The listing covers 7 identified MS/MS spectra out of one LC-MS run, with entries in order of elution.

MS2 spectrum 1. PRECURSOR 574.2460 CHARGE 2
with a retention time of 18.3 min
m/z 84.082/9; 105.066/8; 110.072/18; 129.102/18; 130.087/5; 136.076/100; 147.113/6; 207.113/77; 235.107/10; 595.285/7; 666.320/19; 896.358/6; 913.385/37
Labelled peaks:
y1 +K	147.11
y5	595.29
y6 +A	666.32
y8 +SC[+57.0215]	913.39
b2 +AY	235.11
y1-H2O	129.10
y1-NH3	130.09
y8-NH3	896.36
a2	207.11
imm(K-NH3)	84.08
imm(Y)	136.08
First choice: AYSC[+57.0215]ANNGYK
ID confidence: 90%
Lower-ranked matches: -
Mods: carbamidomethylation on C4; Calculated mass: 1146.4764 Da; Share of listed intensity explained: 92%; Backbone bonds with an ion: 4 of 9; Protein's organism: Dreissena polymorpha

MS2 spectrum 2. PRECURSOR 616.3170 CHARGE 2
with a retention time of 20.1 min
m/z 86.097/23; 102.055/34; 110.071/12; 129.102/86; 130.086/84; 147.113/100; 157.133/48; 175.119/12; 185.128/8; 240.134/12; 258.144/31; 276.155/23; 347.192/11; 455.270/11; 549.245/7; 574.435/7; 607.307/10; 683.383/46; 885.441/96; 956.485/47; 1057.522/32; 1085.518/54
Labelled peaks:
y1 +K	147.11
y2 +E	276.16
y3 +A	347.19
y5 +SD	549.25
b2 +AI	185.13
b4 +NR	455.27
b6 +LD	683.38
b8 +SD	885.44
b9 +A	956.49
b10 +E	1085.52
y1-H2O	129.10
y1-NH3	130.09
y2-H2O	258.14
a2	157.13
a10	1057.52
precursor-H2O^2	607.31
imm(L/I)	86.10
imm(E)	102.06
First choice: AINRLDSDAEK
ID confidence: 99%
Lower-ranked matches: -
Mods: none; Calculated mass: 1230.6204 Da; Share of listed intensity explained: 95%; Backbone bonds with an ion: 6 of 10; Protein's organism: Dreissena polymorpha

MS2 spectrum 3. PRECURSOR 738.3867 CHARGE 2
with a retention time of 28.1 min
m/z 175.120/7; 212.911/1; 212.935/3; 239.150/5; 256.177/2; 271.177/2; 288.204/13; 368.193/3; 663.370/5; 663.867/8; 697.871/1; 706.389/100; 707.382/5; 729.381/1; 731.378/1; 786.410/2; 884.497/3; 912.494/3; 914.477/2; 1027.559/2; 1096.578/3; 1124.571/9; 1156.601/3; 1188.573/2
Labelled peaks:
y1 +R	175.12
y2 +I	288.20
b2 +VR	256.18
b8	912.49
b10 +M[+15.9949]E	1188.57
y2-NH3	271.18
y7-CH4SO	786.41
y8-CH4SO	914.48
y9-CH4SO	1027.56
y10-CH4SO	1156.60
b2-NH3	239.15
b3-NH3	368.19
b10-CH4SO	1124.57
a8	884.50
precursor-CH4SO^2	706.39
precursor-H2O^2	729.38
First choice: VREIQSAQM[+15.9949]EIR
ID confidence: 90%
Lower-ranked matches: -
Mods: oxidation on M9; Calculated mass: 1474.7562 Da; Share of listed intensity explained: 86%; Backbone bonds with an ion: 4 of 11; Protein's organism: Dreissena polymorpha

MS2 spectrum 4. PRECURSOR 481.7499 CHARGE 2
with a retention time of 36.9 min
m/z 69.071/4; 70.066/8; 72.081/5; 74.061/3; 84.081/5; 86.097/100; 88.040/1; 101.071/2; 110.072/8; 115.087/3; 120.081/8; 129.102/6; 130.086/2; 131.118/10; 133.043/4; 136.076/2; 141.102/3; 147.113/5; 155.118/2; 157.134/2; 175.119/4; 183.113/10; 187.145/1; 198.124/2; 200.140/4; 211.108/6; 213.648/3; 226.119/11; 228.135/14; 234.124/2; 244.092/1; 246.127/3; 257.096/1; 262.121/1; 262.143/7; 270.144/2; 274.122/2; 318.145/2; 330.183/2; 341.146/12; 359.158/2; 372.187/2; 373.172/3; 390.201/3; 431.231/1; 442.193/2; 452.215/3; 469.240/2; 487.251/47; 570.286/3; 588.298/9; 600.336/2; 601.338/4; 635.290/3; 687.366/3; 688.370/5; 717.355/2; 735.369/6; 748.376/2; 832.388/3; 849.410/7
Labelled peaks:
y1 +K	147.11
y2 +D	262.14
y3 +Q	390.20
y4 +P	487.25
y5 +T	588.30
y6 +F	735.37
y7 +N	849.41
b2 +IN	228.14
y1-H2O	129.10
y1-NH3	130.09
y3-H2O	372.19
y3-NH3	373.17
y4-H2O	469.24
y5-H2O	570.29
y6-H2O	717.36
y7-NH3	832.39
b2-NH3	211.11
a2	200.14
PQ-CO internal	198.12
PQ internal	226.12
NF-CO internal	234.12
QD internal	244.09
NF internal	262.12
PQD internal	341.15
TPQD internal	442.19
imm(P)	70.07
imm(T)	74.06
imm(K-NH3)	84.08
imm(L/I)	86.10
imm(D)	88.04
imm(Q)	101.07
imm(F)	120.08
First choice: INFTPQDK
ID confidence: 99%
Lower-ranked matches: -
Mods: none; Calculated mass: 961.4869 Da; Share of listed intensity explained: 75%; Backbone bonds with an ion: 7 of 7; Protein's organism: Dreissena polymorpha

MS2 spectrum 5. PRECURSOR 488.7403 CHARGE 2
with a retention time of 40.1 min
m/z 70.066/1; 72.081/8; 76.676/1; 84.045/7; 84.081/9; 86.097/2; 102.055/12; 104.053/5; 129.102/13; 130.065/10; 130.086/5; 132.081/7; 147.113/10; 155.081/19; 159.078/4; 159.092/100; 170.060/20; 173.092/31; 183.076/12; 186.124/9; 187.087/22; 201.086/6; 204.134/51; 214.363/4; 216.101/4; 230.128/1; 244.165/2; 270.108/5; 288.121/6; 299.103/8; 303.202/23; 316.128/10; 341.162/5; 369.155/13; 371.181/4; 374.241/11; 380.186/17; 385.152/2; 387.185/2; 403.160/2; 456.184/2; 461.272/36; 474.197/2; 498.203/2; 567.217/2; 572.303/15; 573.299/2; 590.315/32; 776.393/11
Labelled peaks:
y1 +K	147.11
y2 +G	204.13
y3 +V	303.20
y4 +A	374.24
y5 +S	461.27
y6 +E	590.32
y7 +W	776.39
b2 +EA	201.09
y1-H2O	129.10
y1-NH3	130.09
y2-H2O	186.12
y6-H2O	572.30
y7-NH3^2	380.19
b2-H2O	183.08
b3-H2O	369.16
b4-H2O	498.20
a1	102.06
a2	173.09
ESA-H2O internal	270.11
ESA internal	288.12
WE internal	316.13
WES-H2O internal	385.15
ESAV internal	387.19
WES internal	403.16
AWES internal	474.20
imm(V)	72.08
imm(E-H2O)	84.05
imm(K-NH3)	84.08
imm(W)	159.09
First choice: EAWESAVGK
ID confidence: 99%
Lower-ranked matches: -
Mods: none; Calculated mass: 975.4662 Da; Share of listed intensity explained: 79%; Backbone bonds with an ion: 7 of 8; Protein's organism: Dreissena polymorpha

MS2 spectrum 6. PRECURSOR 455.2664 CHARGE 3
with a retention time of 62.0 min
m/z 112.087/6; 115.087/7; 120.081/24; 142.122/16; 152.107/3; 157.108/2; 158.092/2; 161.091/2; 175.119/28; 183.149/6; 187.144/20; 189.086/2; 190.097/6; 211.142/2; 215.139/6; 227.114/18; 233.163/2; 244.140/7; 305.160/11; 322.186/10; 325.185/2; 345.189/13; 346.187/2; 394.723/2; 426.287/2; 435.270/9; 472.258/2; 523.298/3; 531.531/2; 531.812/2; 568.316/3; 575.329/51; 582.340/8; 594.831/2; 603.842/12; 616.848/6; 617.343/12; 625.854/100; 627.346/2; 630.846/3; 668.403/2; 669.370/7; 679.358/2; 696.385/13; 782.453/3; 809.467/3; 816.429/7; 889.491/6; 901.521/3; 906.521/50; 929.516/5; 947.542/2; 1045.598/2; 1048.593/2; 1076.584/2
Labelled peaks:
y1 +R	175.12
y2 +F	322.19
y3 +I	435.27
y4 +F	582.34
y5 +N	696.39
y6 +I	809.47
y7 +P	906.52
y8^2 +R	531.81
y9^2 +S	575.33
y10^2 +T	625.85
b2 +IT	215.14
b6	668.40
b7 +N	782.45
b8 +F	929.52
y1-H2O	157.11
y1-NH3	158.09
y2-NH3	305.16
y5-NH3	679.36
y7-NH3	889.49
y8-NH3	1045.60
y8-NH3^2	523.30
y10-H2O^2	616.85
y10-NH3^2	617.34
a2	187.14
a8	901.52
TS-CO internal	161.09
PI-CO internal	183.15
TS internal	189.09
PI internal	211.14
SR internal	244.14
PIN internal	325.19
TSR internal	345.19
PINF internal	472.26
imm(R-NH3)	112.09
imm(F)	120.08
First choice: ITSRPINFIFR
ID confidence: 99%
Lower-ranked matches: -
Mods: none; Calculated mass: 1362.7772 Da; Share of listed intensity explained: 81%; Backbone bonds with an ion: 10 of 10; Protein's organism: Dreissena polymorpha

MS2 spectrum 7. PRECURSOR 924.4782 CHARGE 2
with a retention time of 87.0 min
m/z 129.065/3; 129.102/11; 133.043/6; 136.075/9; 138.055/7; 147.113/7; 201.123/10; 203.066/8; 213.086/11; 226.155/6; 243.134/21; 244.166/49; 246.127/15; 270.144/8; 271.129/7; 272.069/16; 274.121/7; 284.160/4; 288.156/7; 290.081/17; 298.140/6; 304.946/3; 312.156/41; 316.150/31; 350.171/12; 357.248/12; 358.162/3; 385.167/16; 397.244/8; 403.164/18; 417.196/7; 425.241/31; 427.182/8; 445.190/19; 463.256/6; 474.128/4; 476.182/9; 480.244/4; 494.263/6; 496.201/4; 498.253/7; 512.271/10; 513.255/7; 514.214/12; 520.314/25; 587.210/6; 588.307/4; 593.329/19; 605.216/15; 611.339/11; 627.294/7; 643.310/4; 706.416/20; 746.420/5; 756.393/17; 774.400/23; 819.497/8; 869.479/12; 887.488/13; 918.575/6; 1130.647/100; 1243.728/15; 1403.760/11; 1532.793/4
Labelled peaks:
y1 +K	147.11
y2 +P	244.17
y3 +L	357.25
y4 +Y	520.31
y6 +SV	706.42
y7 +I	819.50
y10 +PDV	1130.65
y11 +L	1243.73
y12 +C[+57.0215]	1403.76
y13 +E	1532.79
b2 +SD	203.07
b3 +I	316.15
b4 +E	445.19
b5 +C[+57.0215]	605.22
y1-H2O	129.10
y2-H2O	226.16
b3-H2O	298.14
b4-H2O	427.18
b5-H2O	587.21
a3	288.16
a4	417.20
IS internal	201.12
PD internal	213.09
IE internal	243.13
C[+57.0215]L-CO internal	246.13
EC[+57.0215]-H2O internal	272.07
C[+57.0215]L internal	274.12
EC[+57.0215] internal	290.08
PDV internal	312.16
SVY internal	350.17
DIE internal	358.16
IEC[+57.0215] internal	403.16
LPDV internal	425.24
ISVY internal	463.26
PDVIS internal	512.27
PDVISV internal	611.34
imm(C(cam))	133.04
imm(Y)	136.08
First choice: SDIEC[+57.0215]LPDVISVYLPK
ID confidence: 99%
Lower-ranked matches: -
Mods: carbamidomethylation on C5; Calculated mass: 1846.9387 Da; Share of listed intensity explained: 74%; Backbone bonds with an ion: 11 of 15; Protein's organism: Dreissena polymorpha

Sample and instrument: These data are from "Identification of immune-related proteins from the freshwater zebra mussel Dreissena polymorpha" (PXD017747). Biological source: Dreissena polymorpha. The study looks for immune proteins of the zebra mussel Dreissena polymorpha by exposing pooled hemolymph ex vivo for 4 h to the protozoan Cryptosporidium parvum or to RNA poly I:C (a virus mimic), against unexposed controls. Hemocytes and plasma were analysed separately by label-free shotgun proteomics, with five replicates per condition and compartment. Peptides were generated by digestion with trypsin. Spectra from Q Exactive HF.